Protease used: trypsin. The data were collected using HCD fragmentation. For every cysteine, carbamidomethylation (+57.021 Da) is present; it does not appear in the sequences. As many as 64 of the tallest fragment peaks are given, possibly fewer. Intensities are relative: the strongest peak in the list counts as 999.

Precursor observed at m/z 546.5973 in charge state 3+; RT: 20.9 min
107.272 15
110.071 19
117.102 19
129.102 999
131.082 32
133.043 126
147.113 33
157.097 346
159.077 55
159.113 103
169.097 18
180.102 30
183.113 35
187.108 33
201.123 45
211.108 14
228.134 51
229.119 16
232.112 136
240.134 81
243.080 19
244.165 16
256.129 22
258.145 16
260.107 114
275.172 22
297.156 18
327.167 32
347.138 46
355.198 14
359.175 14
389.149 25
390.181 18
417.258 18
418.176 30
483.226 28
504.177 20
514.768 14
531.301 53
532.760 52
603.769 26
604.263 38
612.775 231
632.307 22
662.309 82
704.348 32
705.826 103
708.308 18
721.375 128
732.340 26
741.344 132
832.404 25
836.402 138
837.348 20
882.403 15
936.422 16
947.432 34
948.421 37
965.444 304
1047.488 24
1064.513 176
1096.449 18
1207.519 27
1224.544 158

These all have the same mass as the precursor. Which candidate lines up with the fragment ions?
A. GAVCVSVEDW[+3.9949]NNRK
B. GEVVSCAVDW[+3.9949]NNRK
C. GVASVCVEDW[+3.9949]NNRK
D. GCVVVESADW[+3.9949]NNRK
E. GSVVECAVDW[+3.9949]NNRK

The answer is C. b and y ions matched to peaks: 11 for A, 5 for B, 16 for C, 5 for D and 5 for E.

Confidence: 0.90
Fragment ions:
| m/z | ion |
|---|---|
| 129.102 | a2 |
| 131.082 | int. AS-CO |
| 133.043 | C(cam) immonium |
| 147.113 | y1 |
| 157.097 | b2 |
| 159.077 | int. AS |
| 159.113 | int. SV-CO |
| 169.097 | int. SV-H2O |
| 187.108 | int. SV |
| 201.123 | int. VE-CO |
| 211.108 | int. VE-H2O |
| 228.134 | b3 |
| 229.119 | int. VE |
| 232.112 | int. VC-CO |
| 240.134 | int. VAS-H2O |
| 258.145 | int. VAS |
| 260.107 | int. VC |
| 297.156 | b4-H2O |
| 347.138 | int. SVC |
| 359.175 | int. VCV |
| 389.149 | int. CVE |
| 417.258 | y3 |
| 418.176 | int. ASVC |
| 483.226 | y7++ |
| 504.177 | int. CVED |
| 531.301 | y4 |
| 532.760 | y8++ |
| 603.769 | y9-H2O++ |
| 604.263 | y9-NH3++ |
| 612.775 | y9++ |
| 662.309 | y10++ |
| 704.348 | y5-NH3 |
| 705.826 | y11++ |
| 721.375 | y5 |
| 732.340 | y12-H2O++ |
| 741.344 | y12++ |
| 836.402 | y6 |
| 947.432 | y7-H2O |
| 948.421 | y7-NH3 |
| 965.444 | y7 |
| 1047.488 | y8-NH3 |
| 1064.513 | y8 |
| 1207.519 | y9-NH3 |
| 1224.544 | y9 |